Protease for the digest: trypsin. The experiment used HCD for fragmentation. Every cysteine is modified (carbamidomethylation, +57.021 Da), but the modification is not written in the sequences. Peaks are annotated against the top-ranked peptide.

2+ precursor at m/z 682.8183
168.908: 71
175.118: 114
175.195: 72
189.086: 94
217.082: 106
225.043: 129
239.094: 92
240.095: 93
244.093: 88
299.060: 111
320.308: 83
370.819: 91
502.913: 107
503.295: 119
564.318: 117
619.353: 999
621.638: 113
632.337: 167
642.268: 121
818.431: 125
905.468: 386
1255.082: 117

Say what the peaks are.
- 175.118: y1 +R
- 503.295: y4 +SLQ
- 632.337: y5 +E
- 818.431: y7 +SV
- 905.468: y8 +S
- 217.082: b2 +SE
- 189.086: a2

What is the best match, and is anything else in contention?
SEDQSSVESLQR (0.99)